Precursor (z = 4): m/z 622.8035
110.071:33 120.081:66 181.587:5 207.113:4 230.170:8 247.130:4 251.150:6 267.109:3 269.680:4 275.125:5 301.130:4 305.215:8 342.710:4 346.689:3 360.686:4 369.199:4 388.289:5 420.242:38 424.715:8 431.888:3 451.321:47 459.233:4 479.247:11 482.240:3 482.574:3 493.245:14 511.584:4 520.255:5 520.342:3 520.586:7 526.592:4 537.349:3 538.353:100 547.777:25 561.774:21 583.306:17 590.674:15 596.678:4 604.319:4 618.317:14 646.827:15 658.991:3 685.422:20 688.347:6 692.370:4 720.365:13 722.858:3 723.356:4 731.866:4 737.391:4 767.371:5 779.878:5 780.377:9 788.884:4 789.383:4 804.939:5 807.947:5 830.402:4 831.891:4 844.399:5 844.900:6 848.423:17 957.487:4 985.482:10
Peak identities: 451.32: y1, 538.35: y2, 269.68: y2++, 685.42: y3, 420.24: b1, 583.31: b2, 720.37: b3, 360.69: b3++, 848.42: b4, 424.72: b4++, 985.48: b5, 493.25: b5++, 561.77: b6++, 618.32: b7++, 646.83: b8++, 520.34: y2-H2O, 688.35: b9-H3PO4++, 731.87: b10-H3PO4++, 788.88: b11-H3PO4++, 692.37: a3, 957.49: a5, 247.13: int. HH-CO, 251.15: int. HL, 275.13: int. HH, 301.13: int. YH, 110.07: immonium H, 120.08: immonium F, 305.22: tag ion, 789.38: b11-H3PO4++ isotope
Best hit: (tmtpro)-DYHQHHLGT(ph)SNEFSK(tmtpro) (75%); (tmtpro)-DYHQHHLGTS(ph)NEFSK(tmtpro) (25%)
Positional isomers that this scan does not fully resolve.
Protein: Uncharacterized protein (PF3D7_0714200, Q8IBV5) | Position in protein: 344-358 | Species: Plasmodium falciparum | Neutral mass: 2487.185 Da

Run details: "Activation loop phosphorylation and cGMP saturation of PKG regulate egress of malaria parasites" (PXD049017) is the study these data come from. Sample source (organism): Plasmodium falciparum 3D7. Sample conditions: strain: 3D7; material: schizonts; treatment: compound 2 for 2 h then washout for 15 min; extract: phosphopeptides (SMOAC TiO2 and Fe-NTA), high pH reversed-phase fraction; tmt mix: PKG-GFP control, pkg T695A and pkg T695E lines (rapamycin treated), 3 biological x 2 technical replicates; fraction: 4. Enzymatic digestion was performed using trypsin. The mass spectrometer used was Orbitrap Eclipse, with HCD as the fragmentation method.